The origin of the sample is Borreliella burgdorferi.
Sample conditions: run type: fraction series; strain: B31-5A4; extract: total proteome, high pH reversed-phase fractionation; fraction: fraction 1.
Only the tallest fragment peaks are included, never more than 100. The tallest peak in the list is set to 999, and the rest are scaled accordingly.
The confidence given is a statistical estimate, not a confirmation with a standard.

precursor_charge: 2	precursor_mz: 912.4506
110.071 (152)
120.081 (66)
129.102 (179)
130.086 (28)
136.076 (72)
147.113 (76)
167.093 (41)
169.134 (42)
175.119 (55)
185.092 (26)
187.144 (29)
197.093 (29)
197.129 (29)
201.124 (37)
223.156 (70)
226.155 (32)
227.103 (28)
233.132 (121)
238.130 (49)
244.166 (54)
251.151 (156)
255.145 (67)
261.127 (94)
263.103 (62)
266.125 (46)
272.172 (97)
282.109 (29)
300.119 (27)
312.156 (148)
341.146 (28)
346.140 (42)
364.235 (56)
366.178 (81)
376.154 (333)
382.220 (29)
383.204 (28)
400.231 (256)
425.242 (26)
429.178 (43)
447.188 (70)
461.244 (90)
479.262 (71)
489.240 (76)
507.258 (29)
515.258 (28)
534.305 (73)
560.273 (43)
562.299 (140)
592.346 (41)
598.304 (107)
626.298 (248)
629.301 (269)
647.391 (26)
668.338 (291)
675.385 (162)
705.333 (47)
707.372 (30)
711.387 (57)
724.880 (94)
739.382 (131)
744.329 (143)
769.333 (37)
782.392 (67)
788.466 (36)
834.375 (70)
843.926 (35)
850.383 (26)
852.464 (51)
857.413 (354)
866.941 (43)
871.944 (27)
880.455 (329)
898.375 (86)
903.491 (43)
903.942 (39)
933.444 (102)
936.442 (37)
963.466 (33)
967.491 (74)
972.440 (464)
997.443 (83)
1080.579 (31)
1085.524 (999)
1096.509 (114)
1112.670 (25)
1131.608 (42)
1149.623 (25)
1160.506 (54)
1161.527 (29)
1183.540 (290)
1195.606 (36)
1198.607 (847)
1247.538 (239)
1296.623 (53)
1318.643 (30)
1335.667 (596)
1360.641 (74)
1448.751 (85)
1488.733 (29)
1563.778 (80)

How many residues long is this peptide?
The peptide is 15 residues long.

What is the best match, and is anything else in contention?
{"M[Oxidation]IDIHLLDIDNDQPR": "99%"}

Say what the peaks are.
ion	m/z
immonium H	110.071
y1	175.119
b2-CH4SO	197.129
internal-IH-CO	223.156
a2	233.132
internal-IH	251.151
y2-NH3	255.145
b2	261.127
y2	272.172
b3-CH4SO	312.156
internal-DQP	341.146
internal-IHL	364.235
internal-DIH	366.178
b3	376.154
y3-H2O	382.220
y3-NH3	383.204
y3	400.231
b4-CH4SO	425.242
a4	461.244
internal-IDIH	479.262
b4	489.240
y4	515.258
b5-CH4SO	562.299
b10 2+	598.304
b5	626.298
y5	629.301
y11 2+	668.338
b6-CH4SO	675.385
a6	711.387
y12 2+	724.880
b6	739.382
y6	744.329
y13 2+	782.392
b7-CH4SO	788.466
b7	852.464
y7	857.413
precursor-CH4SO 2+	880.455
b8-CH4SO	903.491
precursor-NH3 2+	903.942
b8	967.491
y8	972.440
b9	1080.579
y9	1085.524
b10-CH4SO	1131.608
b10	1195.606
y10	1198.607
y11-NH3	1318.643
y11	1335.667
y12	1448.751
b13-CH4SO	1488.733
y13	1563.778

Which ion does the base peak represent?
m/z 1085.524 is assigned as y9, that is, the last 9 residues (LDIDNDQPR), charge 1+.

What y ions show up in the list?
y1, y2, y3, y4, y5, y6, y7, y8, y9, y10, y11, y12 and y13.